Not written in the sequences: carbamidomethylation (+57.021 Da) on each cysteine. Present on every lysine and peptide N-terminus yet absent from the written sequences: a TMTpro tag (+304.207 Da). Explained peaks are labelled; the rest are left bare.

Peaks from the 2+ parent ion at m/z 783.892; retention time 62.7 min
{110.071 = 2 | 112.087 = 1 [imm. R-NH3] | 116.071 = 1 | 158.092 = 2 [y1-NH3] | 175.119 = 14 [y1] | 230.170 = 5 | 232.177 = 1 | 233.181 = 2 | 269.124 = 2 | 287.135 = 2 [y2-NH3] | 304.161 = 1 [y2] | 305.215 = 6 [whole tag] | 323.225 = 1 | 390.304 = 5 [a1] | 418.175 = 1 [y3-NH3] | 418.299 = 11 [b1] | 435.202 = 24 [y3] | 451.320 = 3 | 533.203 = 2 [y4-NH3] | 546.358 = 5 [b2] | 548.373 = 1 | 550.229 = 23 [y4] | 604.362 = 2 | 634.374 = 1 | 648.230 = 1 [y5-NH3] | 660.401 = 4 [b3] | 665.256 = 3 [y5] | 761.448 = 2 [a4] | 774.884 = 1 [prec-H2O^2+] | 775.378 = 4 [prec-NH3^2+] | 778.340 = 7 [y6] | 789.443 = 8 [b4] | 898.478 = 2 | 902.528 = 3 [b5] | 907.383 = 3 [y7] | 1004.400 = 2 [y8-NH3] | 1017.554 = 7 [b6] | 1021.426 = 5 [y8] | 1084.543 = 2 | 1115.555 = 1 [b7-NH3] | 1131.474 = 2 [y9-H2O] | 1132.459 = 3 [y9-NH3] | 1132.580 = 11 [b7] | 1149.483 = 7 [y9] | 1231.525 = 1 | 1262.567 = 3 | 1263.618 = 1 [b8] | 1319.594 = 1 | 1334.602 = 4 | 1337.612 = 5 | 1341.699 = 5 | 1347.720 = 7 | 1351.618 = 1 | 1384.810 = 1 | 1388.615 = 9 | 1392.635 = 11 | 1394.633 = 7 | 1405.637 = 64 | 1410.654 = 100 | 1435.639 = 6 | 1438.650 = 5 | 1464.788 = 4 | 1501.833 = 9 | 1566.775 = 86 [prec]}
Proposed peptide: LQNELDDMER (firm, 99%)
Monoisotopic mass: 1565.7680 Da
Backbone bonds with an ion: 9 of 9
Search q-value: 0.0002
Protein: Coiled-coil domain containing 136 (Ccdc136, D4AAR7)
Organism: Rattus norvegicus
Precursor neutral mass: 1565.769 Da

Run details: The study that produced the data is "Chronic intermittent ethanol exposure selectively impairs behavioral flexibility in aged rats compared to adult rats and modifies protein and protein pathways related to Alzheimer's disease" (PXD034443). The sample under study is from Rattus norvegicus. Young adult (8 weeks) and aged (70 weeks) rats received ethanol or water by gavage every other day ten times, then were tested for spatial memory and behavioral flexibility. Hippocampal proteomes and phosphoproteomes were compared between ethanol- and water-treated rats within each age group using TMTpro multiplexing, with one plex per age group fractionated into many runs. Protease used: trypsin. The mass spectrometer used for acquisition was Q Exactive HF.